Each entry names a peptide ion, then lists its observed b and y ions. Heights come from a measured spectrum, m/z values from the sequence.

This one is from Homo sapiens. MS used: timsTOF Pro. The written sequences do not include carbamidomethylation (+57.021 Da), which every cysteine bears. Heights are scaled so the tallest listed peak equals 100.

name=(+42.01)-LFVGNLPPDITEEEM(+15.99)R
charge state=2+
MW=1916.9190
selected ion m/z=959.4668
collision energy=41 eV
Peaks
1516.695|17 = y13
1459.673|7 = y12
1345.630|3 = y11
1232.546|32 = y10
1135.494|7 = y9
1108.604|6 = b10
1038.441|8 = y8
923.414|16 = y7
810.330|17 = y6
783.440|10 = b7
709.282|27 = y5
686.387|100 = b6
580.240|9 = y4
573.303|70 = b5
459.260|34 = b4
451.197|11 = y3
402.239|23 = b3
303.170|33 = b2
END

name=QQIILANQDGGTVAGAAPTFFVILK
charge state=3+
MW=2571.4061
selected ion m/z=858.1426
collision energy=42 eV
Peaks
1333.788|16 = y13
1239.633|26 = b12
1234.719|38 = y12
1163.682|36 = y11
1106.661|37 = y10
1035.624|17 = y9
1024.542|21 = b9
964.587|7 = y8
909.515|19 = b8
867.534|30 = y7
781.457|17 = b7
766.486|18 = y6
667.414|22 = b6
667.398|19 = y13 2+
619.418|35 = y5
617.863|71 = y12 2+
596.377|44 = b5
483.293|48 = b4
482.797|29 = y8 2+
472.349|47 = y4
370.208|100 = b3
260.197|60 = y2
257.124|38 = b2
END

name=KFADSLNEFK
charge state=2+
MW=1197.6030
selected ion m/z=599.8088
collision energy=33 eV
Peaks
1070.515|45 = y9
923.447|41 = y8
852.410|11 = y7
776.394|30 = b7
737.383|13 = y6
537.267|100 = y4
END

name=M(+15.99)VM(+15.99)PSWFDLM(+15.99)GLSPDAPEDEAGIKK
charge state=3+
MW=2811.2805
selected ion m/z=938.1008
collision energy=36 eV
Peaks
1333.595|38 = b24 2+
1210.078|60 = y22 2+
1026.406|29 = b8
1024.996|56 = y19 2+
986.515|65 = y9
911.379|86 = b7
735.378|90 = y14 2+
645.393|59 = y6
635.320|88 = y12 2+
516.350|74 = y5
493.761|100 = y9 2+
394.146|37 = b3
247.111|53 = b2
END

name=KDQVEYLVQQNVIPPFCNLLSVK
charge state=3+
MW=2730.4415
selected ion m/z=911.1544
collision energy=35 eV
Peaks
1557.827|3 = b13
1500.824|7 = y13
1444.743|3 = b12
1386.781|5 = y12
1287.713|4 = y11
1231.632|2 = b10
1174.629|15 = y10
1143.583|3 = b19 2+
1103.573|3 = b9
1077.576|4 = y9
980.523|4 = y8
975.515|3 = b8
950.004|6 = b16 2+
878.974|9 = y15 2+
876.470|7 = b15 2+
876.446|9 = b7
833.455|4 = y7
827.944|4 = b14 2+
779.417|23 = b13 2+
763.362|5 = b6
750.916|16 = y13 2+
722.875|29 = b12 2+
693.894|10 = y12 2+
673.424|7 = y6
673.341|28 = b11 2+
644.360|20 = y11 2+
616.320|16 = b10 2+
600.299|8 = b5
587.818|100 = y10 2+
559.381|1 = y5
552.290|8 = b9 2+
539.292|12 = y9 2+
488.261|11 = b8 2+
471.256|8 = b4
446.297|7 = y4
372.188|7 = b3
333.213|17 = y3
244.129|9 = b2
END